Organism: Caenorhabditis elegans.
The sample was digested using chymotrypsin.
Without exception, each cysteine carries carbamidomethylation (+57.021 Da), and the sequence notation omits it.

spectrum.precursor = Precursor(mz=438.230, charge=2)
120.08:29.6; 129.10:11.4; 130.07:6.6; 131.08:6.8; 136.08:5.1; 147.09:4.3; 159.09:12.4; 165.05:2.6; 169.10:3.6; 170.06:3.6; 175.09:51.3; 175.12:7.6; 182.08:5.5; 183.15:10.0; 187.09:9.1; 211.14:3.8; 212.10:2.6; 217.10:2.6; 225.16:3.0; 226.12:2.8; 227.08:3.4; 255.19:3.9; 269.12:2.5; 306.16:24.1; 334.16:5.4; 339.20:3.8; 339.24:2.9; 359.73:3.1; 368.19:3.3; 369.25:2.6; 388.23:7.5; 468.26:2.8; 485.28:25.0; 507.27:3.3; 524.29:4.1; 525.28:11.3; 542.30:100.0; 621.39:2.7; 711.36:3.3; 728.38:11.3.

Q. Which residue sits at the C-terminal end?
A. R = arginine.

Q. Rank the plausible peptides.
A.
1. FWGPGGVR: high

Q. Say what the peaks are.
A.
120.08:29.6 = imm F; 129.10:11.4 = ?; 130.07:6.6 = ?; 131.08:6.8 = ?; 136.08:5.1 = ?; 147.09:4.3 = ?; 159.09:12.4 = imm W; 165.05:2.6 = ?; 169.10:3.6 = ?; 170.06:3.6 = ?; 175.09:51.3 = ?; 175.12:7.6 = y1; 182.08:5.5 = ?; 183.15:10.0 = ?; 187.09:9.1 = ?; 211.14:3.8 = ?; 212.10:2.6 = internal GPG; 217.10:2.6 = ?; 225.16:3.0 = ?; 226.12:2.8 = ?; 227.08:3.4 = ?; 255.19:3.9 = ?; 269.12:2.5 = internal GPGG; 306.16:24.1 = a2; 334.16:5.4 = b2; 339.20:3.8 = ?; 339.24:2.9 = ?; 359.73:3.1 = ?; 368.19:3.3 = ?; 369.25:2.6 = ?; 388.23:7.5 = y4; 468.26:2.8 = y5-17; 485.28:25.0 = y5; 507.27:3.3 = ?; 524.29:4.1 = ?; 525.28:11.3 = y6-17; 542.30:100.0 = y6; 621.39:2.7 = ?; 711.36:3.3 = y7-17; 728.38:11.3 = y7.